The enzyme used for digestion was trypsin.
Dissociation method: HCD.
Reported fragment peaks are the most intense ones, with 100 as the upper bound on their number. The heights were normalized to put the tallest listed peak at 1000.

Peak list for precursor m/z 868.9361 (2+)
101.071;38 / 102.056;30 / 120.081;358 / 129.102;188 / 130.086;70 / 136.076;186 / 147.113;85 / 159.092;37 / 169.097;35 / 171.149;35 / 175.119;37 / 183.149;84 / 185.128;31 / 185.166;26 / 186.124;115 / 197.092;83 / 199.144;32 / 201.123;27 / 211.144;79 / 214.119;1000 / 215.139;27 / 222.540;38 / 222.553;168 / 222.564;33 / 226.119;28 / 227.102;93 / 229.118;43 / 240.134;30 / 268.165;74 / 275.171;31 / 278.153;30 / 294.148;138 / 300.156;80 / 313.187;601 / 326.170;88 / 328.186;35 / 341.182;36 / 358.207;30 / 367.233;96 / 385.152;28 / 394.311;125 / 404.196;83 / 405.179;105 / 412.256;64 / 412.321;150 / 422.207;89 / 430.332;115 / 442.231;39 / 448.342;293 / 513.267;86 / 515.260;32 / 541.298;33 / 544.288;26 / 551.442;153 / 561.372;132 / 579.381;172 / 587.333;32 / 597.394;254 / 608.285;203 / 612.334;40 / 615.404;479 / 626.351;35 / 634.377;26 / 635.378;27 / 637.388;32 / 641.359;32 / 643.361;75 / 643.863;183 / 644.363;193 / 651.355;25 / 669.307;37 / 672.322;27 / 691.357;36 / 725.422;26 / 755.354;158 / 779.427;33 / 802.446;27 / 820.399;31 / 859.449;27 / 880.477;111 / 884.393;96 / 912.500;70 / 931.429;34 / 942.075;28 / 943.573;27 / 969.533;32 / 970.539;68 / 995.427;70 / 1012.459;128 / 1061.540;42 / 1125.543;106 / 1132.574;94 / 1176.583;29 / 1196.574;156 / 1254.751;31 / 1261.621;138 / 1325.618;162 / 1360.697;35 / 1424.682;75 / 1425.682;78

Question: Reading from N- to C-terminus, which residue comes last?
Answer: Residue: lysine (K).

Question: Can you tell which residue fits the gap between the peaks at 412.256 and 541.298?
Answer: The distance between the peaks is 129.042, which fits the residue mass of glutamate (E), 129.043.

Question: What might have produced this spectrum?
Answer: VNVVEALQEFWQM[Oxidation]K
Posterior probability: 99%

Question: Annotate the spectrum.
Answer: y1 at 147.113; y2 at 294.148; y3 at 422.207; y4 at 608.285; y5 at 755.354; y6 at 884.393; y7 at 1012.459; y8 at 1125.543; y9 at 1196.574; y10 at 1325.618; y11 at 1424.682; b2 at 214.119; b3 at 313.187; b4 at 412.256; b5 at 541.298; b6 at 612.334; b7 at 725.422; y1-H2O at 129.102; y1-NH3 at 130.086; y3-CH4SO at 358.207; y3-H2O at 404.196; y3-NH3 at 405.179; y4-CH4SO at 544.288; y5-CH4SO at 691.357; y6-CH4SO at 820.399; y7-NH3 at 995.427; y8-CH4SO at 1061.540; y9-CH4SO at 1132.574; y10-CH4SO at 1261.621; y11-CH4SO at 1360.697; b2-NH3 at 197.092; a2 at 186.124; int(VV-CO) at 171.149; int(AL) at 185.128; int(VV) at 199.144; int(VE-CO) at 201.123; int(VE) at 229.118; int(VEA) at 300.156; int(VVE) at 328.186; int(NVVE) at 442.231; immonium Q at 101.071; immonium E at 102.056; immonium F at 120.081; immonium W at 159.092; y11 M+1 at 1425.682

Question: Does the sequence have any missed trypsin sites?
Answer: None present.

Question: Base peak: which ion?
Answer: m/z 214.119 is assigned as b2, that is, the first 2 residues (VN), charge 1+.

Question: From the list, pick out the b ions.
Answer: b2, b3, b4, b5, b6 and b7.

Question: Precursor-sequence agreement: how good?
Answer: Theoretical m/z = 868.9374, thus error = -1.6 ppm.